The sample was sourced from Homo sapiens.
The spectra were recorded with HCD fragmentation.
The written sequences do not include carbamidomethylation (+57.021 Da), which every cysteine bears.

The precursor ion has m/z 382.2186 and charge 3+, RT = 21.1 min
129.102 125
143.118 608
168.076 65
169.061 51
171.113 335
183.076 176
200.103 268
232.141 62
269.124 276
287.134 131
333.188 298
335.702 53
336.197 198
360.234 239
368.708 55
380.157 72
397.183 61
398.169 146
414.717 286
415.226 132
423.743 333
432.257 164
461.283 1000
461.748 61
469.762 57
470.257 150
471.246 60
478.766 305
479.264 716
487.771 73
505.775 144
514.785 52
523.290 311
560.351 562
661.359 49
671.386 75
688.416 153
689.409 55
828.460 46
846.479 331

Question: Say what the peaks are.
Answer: 129.102 is y1-H2O+, 143.118 is a2+, 171.113 is b2+, 200.103 is internal AQ, 269.124 is internal QGT-H2O, 287.134 is internal QGT, 335.702 is y6-H2O++, 336.197 is y6-NH3++, 360.234 is y3+, 415.226 is y8-NH3++, 423.743 is y8++, 461.283 is y4+, 478.766 is y9-H2O++, 487.771 is y9++, 523.290 is y10++, 560.351 is y5+, 671.386 is y6-NH3+, 688.416 is y6+, 828.460 is y8-H2O+, 846.479 is y8+

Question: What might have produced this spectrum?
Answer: VAQGTQVTGRK
Estimated confidence: 99%
Competing matches: -